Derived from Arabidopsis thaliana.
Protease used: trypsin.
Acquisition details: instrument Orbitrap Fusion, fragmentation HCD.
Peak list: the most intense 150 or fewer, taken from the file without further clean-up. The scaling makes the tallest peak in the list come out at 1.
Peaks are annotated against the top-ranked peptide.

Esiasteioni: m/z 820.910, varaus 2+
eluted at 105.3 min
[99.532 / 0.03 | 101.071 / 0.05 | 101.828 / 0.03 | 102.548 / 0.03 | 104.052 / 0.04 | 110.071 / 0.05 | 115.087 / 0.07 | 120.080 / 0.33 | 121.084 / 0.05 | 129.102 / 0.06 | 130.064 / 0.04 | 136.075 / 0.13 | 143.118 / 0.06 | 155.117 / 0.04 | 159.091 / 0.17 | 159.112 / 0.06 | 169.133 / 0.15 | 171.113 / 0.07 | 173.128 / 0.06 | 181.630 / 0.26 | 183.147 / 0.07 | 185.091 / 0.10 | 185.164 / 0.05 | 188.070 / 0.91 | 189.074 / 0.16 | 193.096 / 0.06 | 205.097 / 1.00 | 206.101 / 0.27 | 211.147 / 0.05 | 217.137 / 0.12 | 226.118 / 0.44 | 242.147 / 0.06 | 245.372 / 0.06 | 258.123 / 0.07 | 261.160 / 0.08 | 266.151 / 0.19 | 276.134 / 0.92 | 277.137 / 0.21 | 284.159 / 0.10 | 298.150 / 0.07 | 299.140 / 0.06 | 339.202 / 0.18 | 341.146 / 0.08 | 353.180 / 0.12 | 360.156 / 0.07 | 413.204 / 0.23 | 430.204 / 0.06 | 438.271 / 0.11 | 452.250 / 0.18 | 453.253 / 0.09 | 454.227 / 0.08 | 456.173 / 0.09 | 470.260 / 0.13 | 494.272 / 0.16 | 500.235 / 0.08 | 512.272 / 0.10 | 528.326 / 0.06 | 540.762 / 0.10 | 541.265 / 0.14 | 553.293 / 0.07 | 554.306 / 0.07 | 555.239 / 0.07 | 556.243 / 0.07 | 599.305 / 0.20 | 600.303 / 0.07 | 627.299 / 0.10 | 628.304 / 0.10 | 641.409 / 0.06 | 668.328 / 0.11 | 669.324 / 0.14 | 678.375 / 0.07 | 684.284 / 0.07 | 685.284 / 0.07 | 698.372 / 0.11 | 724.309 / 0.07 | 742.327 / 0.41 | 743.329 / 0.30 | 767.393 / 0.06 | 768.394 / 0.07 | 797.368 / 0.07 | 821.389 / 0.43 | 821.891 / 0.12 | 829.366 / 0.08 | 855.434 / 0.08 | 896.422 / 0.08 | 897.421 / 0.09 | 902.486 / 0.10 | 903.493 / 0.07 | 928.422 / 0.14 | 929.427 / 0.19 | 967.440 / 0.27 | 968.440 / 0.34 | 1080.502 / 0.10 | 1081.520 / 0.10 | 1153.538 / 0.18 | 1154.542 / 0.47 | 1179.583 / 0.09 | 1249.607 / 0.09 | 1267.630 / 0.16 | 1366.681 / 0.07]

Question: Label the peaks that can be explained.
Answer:
| m/z | ion |
|---|---|
| 101.07 | immonium Q |
| 159.09 | immonium W |
| 159.11 | a2 |
| 205.10 | y1 |
| 206.10 | y1 isotope |
| 258.12 | y2-H2O |
| 266.15 | b3-H2O |
| 276.13 | y2 |
| 277.14 | y2 isotope |
| 284.16 | b3 |
| 339.20 | internal-PQL |
| 341.15 | internal-DPQ |
| 353.18 | b4-H2O |
| 413.20 | internal-PSVE |
| 438.27 | internal-PQLV |
| 452.25 | b5-H2O |
| 453.25 | b5-H2O isotope |
| 454.23 | internal-DPQL |
| 456.17 | internal-DDPQ |
| 470.26 | b5 |
| 512.27 | internal-PSVEV |
| 599.31 | b6 |
| 600.30 | b6 isotope |
| 627.30 | internal-PSVEVD |
| 698.37 | b7 |
| 928.42 | b9 |
| 1153.54 | b11 |
| 1154.54 | y10-NH3 |
| 1249.61 | b12-NH3 |

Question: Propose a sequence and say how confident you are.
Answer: VSPSVEVDDPQLVAW, 99%

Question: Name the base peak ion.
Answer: You are looking at y1 at m/z 205.097, which corresponds to the last residue (W), charge 1+.